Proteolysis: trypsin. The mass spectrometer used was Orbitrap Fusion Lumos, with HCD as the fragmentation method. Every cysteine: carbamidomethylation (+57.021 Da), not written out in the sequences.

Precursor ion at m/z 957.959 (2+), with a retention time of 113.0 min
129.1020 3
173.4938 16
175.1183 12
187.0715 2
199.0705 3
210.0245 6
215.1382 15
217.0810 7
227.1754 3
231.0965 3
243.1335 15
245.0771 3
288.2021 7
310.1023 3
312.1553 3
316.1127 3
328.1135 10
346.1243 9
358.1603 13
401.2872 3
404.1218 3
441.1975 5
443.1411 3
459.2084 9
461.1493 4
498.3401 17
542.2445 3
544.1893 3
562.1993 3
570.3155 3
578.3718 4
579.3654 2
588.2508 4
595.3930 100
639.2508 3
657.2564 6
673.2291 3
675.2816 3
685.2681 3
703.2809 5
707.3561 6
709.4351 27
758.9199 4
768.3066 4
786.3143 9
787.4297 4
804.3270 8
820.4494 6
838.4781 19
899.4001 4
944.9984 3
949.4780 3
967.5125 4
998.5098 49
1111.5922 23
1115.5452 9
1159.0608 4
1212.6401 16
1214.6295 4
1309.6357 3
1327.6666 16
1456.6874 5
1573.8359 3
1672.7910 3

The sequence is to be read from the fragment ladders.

In neutral form, the 2+ precursor at m/z 957.959 has a mass of 1913.903 Da.

The y-ion series, read from the C-terminus, with a start of 19.018 (water plus a proton):
y1 175.1183: +156.1005 = R
y2 288.2021: +113.0838 = L/I
y3 401.2872: +113.0851 = L/I
y4 498.3401: +97.0529 = P
y5 595.3930: +97.0529 = P
y6 709.4351: +114.0421 = N
y7 838.4781: +129.0430 = E
y8 998.5098: +160.0317 = C(+57.02)
y9 1111.5922: +113.0824 = L/I
y10 1212.6401: +101.0479 = T
y11 1327.6666: +115.0265 = D
y ion 1672.7910: +345.1244 = an open gap
Between the last y ion and the whole peptide (MH+): 242.12 = a gap that fits E + L/I, or K + N, or N + Q (order open)

b ions read from the N-terminal end; the starting point is a proton (1.007):
b2 243.1335: +242.1262 = a gap that fits E + L/I, or K + N (order open)
b3 358.1603: +115.0268 = D
b4 459.2084: +101.0481 = T
b5 588.2508: +129.0424 = E
b6 703.2809: +115.0301 = D
b7 804.3270: +101.0461 = T

Combined: <242.1262>DTEDTLCENPPLLR. These steps give only the mass of each gap. Each L may be isoleucine.

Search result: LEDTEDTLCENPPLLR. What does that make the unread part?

The gap of 242.1262 is LE, calculated 242.127.
The whole peptide comes to 1913.904 Da, against 1913.903 measured.

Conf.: very strong
Fragment matches: [(595.3930, "y5"), (998.5098, "y8"), (709.4351, "y6"), (1111.5922, "y9"), (838.4781, "y7"), (498.3401, "y4"), (1212.6401, "y10"), (1327.6666, "y11"), (215.1382, "a2"), (243.1335, "b2"), (358.1603, "b3"), (175.1183, "y1"), (328.1135, "int(EDT-18)"), (459.2084, "b4"), (786.3143, "b7-18"), (346.1243, "int(EDT)"), (804.3270, "b7"), (288.2021, "y2"), (217.0810, "int(DT)"), (441.1975, "b4-18"), (703.2809, "b6"), (899.4001, "b8-18"), (578.3718, "y5-17"), (588.2508, "b5"), (461.1493, "int(DTED)"), (231.0965, "int(TE)"), (401.2872, "y3"), (1672.7910, "y14"), (227.1754, "int(LL)"), (685.2681, "b6-18"), (675.2816, "a6"), (245.0771, "int(ED)"), (404.1218, "int(CEN)"), (199.0705, "int(DT-18)")]